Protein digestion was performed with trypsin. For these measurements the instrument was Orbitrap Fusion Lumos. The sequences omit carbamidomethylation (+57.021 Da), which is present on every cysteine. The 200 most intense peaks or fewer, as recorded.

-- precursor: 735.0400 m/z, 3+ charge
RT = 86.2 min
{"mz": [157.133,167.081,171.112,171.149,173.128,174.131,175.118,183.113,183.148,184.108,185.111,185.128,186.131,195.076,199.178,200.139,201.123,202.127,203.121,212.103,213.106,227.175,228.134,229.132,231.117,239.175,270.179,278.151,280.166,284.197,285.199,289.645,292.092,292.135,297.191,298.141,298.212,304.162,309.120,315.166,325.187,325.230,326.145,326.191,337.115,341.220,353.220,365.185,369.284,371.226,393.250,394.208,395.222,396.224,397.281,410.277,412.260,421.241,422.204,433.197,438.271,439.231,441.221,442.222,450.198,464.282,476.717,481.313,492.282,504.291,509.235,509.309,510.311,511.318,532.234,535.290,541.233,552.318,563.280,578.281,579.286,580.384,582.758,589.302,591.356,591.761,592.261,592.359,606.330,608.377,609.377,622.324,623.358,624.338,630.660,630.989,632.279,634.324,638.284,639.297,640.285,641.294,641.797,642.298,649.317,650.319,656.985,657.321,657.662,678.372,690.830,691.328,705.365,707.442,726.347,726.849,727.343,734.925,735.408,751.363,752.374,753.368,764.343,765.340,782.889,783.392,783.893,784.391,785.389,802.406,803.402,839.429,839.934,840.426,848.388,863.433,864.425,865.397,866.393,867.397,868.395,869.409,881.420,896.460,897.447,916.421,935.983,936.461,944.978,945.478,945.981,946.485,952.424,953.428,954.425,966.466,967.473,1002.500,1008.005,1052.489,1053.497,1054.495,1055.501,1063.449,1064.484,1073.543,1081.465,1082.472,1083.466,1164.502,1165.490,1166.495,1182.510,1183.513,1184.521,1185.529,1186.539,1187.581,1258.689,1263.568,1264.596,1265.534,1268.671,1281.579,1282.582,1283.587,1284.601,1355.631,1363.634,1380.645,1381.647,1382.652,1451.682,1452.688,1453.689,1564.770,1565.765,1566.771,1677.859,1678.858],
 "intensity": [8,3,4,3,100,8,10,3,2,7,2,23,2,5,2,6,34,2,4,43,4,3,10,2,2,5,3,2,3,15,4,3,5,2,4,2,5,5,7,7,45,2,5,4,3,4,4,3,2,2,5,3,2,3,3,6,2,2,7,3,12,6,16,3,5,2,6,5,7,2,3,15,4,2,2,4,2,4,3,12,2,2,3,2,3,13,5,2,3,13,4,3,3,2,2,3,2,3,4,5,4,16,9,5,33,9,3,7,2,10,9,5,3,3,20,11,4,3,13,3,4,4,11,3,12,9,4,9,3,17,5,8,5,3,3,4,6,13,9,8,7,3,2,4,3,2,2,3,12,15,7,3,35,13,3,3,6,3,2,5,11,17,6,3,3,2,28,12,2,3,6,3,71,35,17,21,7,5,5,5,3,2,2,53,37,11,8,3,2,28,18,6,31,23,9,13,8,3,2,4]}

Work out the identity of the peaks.
internal LA-CO = 157.133, internal AV = 171.112, a2 = 173.128, a2 iso1 = 174.131, y1 = 175.118, b2-H2O = 183.113, internal NP-CO = 184.108, internal NP-CO iso1 = 185.111, internal LA = 185.128, internal LA iso1 = 186.131, internal LL-CO = 199.178, internal LN-CO = 200.139, b2 = 201.123, b2 iso1 = 202.127, internal NP = 212.103, internal NP iso1 = 213.106, internal LL = 227.175, internal LN = 228.134, internal AVV = 270.179, internal LAV = 284.197, internal LAV iso1 = 285.199, y4++ = 289.645, b3-NH3 = 298.141, internal LLA = 298.212, y2 = 304.162, b3 = 315.166, internal LNP = 325.187, internal NPN = 326.145, internal LNP iso1 = 326.191, internal NLL = 341.220, internal AVVT = 371.226, b4-H2O = 394.208, internal LLAV = 397.281, y7++ = 433.197, internal PNLL = 438.271, internal LNPN = 439.231, y3 = 441.221, y3 iso1 = 442.222, y8++ = 476.717, b5-NH3 = 509.235, internal PNLLA = 509.309, internal PNLLA iso1 = 510.311, internal PNLLA iso2 = 511.318, y9-H2O++ = 532.234, y9++ = 541.233, y4 = 578.281, y4 iso1 = 579.286, y10-H2O++ = 582.758, y10++ = 591.761, y10++ iso1 = 592.261, internal PNLLAV = 608.377, internal PNLLAV iso1 = 609.377, b6-NH3 = 622.324, y11++ = 641.294, y11++ iso1 = 641.797, y11++ iso2 = 642.298, y5 = 649.317, y5 iso1 = 650.319, y12++ = 690.830, y12++ iso1 = 691.328, y13++ = 726.347, y13++ iso1 = 726.849, y6 = 764.343, y6 iso1 = 765.340, y14++ = 782.889, y14++ iso1 = 783.392, y14++ iso2 = 783.893, y15++ = 839.429, y15++ iso1 = 839.934, y7 = 865.397, y7 iso1 = 866.393, y7 iso2 = 867.397, y7 iso3 = 868.395, y16++ = 896.460, y17-H2O++ = 935.983, y17-NH3++ = 936.461, y17++ = 944.978, y17++ iso1 = 945.478, y17++ iso2 = 945.981, y17++ iso3 = 946.485, y8 = 952.424, y8 iso1 = 953.428, y8 iso2 = 954.425, y9-H2O = 1063.449, y9 = 1081.465, y9 iso1 = 1082.472, y10-H2O = 1164.502, y10-NH3 = 1165.490, y10-NH3 iso1 = 1166.495, y10 = 1182.510, y10 iso1 = 1183.513, y10 iso2 = 1184.521, y10 iso3 = 1185.529, y11-H2O = 1263.568, y11 = 1281.579, y11 iso1 = 1282.582, y11 iso2 = 1283.587, y11 iso3 = 1284.601, y12-NH3 = 1363.634, y12 = 1380.645, y12 iso1 = 1381.647, y12 iso2 = 1382.652, y13 = 1451.682, y13 iso1 = 1452.688, y13 iso2 = 1453.689, y14 = 1564.770, y14 iso1 = 1565.765, y14 iso2 = 1566.771, y15 = 1677.859, y15 iso1 = 1678.858

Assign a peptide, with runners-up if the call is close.
SLNPNLLAVVTESTDAHHER
Estimated confidence: almost certain, 99%

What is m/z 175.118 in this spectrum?
m/z 175.118, ion y1, the last residue (R), charge 1+.